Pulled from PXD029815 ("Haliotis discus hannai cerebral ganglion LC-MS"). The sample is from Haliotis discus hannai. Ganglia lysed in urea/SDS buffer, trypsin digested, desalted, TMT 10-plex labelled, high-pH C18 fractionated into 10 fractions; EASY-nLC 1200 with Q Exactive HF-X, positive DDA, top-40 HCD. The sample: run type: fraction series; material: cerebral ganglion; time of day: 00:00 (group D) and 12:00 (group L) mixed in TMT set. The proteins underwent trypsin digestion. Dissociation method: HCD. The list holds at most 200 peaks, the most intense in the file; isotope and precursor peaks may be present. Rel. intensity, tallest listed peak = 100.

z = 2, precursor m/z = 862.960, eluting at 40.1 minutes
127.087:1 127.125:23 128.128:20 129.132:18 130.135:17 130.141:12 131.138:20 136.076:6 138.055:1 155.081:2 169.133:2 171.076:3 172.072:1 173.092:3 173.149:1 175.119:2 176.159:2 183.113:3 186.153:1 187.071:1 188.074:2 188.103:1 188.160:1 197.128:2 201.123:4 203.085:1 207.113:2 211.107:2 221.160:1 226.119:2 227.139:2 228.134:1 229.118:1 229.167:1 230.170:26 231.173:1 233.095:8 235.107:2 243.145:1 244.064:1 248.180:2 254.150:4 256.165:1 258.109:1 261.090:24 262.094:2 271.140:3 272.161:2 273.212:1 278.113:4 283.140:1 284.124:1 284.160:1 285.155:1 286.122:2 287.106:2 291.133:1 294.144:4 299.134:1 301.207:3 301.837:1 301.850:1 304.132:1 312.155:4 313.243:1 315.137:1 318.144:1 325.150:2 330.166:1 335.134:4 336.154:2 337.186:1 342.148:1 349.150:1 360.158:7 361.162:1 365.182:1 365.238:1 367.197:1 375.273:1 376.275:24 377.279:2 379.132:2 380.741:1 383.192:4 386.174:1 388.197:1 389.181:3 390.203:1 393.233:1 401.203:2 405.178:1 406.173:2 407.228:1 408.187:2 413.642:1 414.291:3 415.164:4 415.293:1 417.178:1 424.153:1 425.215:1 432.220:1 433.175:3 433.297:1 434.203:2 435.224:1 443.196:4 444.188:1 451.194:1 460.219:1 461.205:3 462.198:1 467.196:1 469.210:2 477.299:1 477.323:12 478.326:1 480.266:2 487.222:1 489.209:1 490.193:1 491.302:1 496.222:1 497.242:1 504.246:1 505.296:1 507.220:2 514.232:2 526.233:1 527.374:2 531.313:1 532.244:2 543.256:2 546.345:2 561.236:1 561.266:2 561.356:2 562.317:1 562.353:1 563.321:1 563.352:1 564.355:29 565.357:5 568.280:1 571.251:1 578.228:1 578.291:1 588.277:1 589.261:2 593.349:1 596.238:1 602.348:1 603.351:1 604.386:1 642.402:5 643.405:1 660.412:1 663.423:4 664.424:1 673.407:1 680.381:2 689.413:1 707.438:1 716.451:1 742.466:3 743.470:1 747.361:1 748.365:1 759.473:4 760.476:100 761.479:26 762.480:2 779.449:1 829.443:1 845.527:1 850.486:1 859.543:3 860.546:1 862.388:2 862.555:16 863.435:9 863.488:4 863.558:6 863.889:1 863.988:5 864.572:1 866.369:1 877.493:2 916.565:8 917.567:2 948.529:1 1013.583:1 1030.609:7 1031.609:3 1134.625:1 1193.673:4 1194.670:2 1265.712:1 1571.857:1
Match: MEVTAYNGVPVSTK(tmt) (prob. 0.99)
PTMs: a TMT 6/10/11-plex tag on K14
Chemical formula: C73[13C]4H126N17[15N]O24S
Calculated mass: 1723.9018 Da
Bond coverage: 12 of 13
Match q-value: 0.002
From protein: Hemocyanin type 1 (A0A7R6RYX0)
Observed mass: 1723.905 Da
Assigned peaks: 760.476 (y5); 564.355 (y3); 761.479 (y5 isotope); 230.170 (tag ion); 261.090 (b2); 376.275 (y1); 127.125 (tag reporter); 131.138 (tag reporter); 128.128 (tag reporter); 129.132 (tag reporter); 130.135 (tag reporter); 130.141 (tag reporter); 477.323 (y2); 916.565 (y7); 233.095 (a2); 360.158 (b3); 1030.609 (y8); 136.076 (immonium Y); 565.357 (y3 isotope); 443.196 (b4-H2O); 312.155 (internal EVT-H2O); 335.134 (internal YNG); 1193.673 (y9); 278.113 (internal YN); 663.423 (y4); 254.150 (internal GVP); 201.123 (internal VT); 742.466 (y5-H2O); 859.543 (y6); 271.140 (internal NGV); 173.092 (internal TA); 1031.609 (y8 isotope); 183.113 (internal VT-H2O); 461.205 (b4); 406.173 (internal AYNG); 336.154 (internal TAY); 169.133 (internal VP-CO); 514.232 (b5-H2O); 377.279 (y1 isotope); 917.567 (y7 isotope); 762.480 (y5 2nd isotope); 546.345 (y3-H2O); 197.128 (internal VP); 235.107 (internal AY); 211.107 (internal EV-H2O); 207.113 (internal AY-CO); 272.161 (internal VTA); 262.094 (b2 isotope); 532.244 (b5); 155.081 (internal TA-H2O); 434.203 (internal YNGV); 1194.670 (y9 isotope); 401.203 (internal EVTA); 504.246 (a5); 349.150 (internal AYN); 478.326 (y2 isotope); 172.072 (internal NG); 866.369 (b8); 229.118 (internal EV); 743.470 (y5-H2O isotope); 318.144 (internal TAY-H2O); 330.166 (internal EVT); 1013.583 (y8-NH3); 231.173 (tag ion isotope); 342.148 (b3-H2O); 664.424 (y4 isotope); 284.160 (internal PVS); 361.162 (b3 isotope); 435.224 (internal VTAY); 860.546 (y6 isotope)